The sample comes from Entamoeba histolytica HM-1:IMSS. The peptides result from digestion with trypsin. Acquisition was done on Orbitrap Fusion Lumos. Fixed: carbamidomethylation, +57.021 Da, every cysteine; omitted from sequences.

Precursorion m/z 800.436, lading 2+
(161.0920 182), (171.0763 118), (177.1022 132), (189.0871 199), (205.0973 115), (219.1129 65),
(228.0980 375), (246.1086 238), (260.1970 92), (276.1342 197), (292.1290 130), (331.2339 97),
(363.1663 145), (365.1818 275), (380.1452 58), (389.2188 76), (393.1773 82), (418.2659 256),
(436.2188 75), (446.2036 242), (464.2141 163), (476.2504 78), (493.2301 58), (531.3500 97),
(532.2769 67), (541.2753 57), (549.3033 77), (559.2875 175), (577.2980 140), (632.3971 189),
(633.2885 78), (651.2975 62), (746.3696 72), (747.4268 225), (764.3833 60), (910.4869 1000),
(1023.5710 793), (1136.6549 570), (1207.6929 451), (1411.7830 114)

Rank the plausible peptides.
TSGFALIYDTLSALK
Match confidence: firm, 99%

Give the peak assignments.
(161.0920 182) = a2, (171.0763 118) = b2-H2O, (177.1022 132) = internal GF-CO, (189.0871 199) = b2, (205.0973 115) = internal GF, (219.1129 65) = internal FA,
(228.0980 375) = b3-H2O, (246.1086 238) = b3, (260.1970 92) = y2, (276.1342 197) = internal GFA, (292.1290 130) = internal SGF, (331.2339 97) = y3,
(363.1663 145) = internal SGFA, (365.1818 275) = a4, (380.1452 58) = internal YDT, (389.2188 76) = internal GFAL, (393.1773 82) = b4, (418.2659 256) = y4,
(436.2188 75) = a5, (446.2036 242) = b5-H2O, (464.2141 163) = b5, (476.2504 78) = none, (493.2301 58) = internal IYDT, (531.3500 97) = y5,
(532.2769 67) = none, (541.2753 57) = none, (549.3033 77) = a6, (559.2875 175) = b6-H2O, (577.2980 140) = b6, (632.3971 189) = y6,
(633.2885 78) = none, (651.2975 62) = none, (746.3696 72) = none, (747.4268 225) = y7, (764.3833 60) = none, (910.4869 1000) = y8,
(1023.5710 793) = y9, (1136.6549 570) = y10, (1207.6929 451) = y11, (1411.7830 114) = y13

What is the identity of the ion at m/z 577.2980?
m/z 577.2980 corresponds to b6, i.e. the first 6 residues (TSGFAL), charge 1+.

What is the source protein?
40S ribosomal protein S24, putative (EHI_078300, C4M549), residues 73 to 87 (not unique: other genes encoding it, 1).

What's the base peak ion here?
For m/z 910.4869, the assignment is y8: the last 8 residues (YDTLSALK), charge 1+.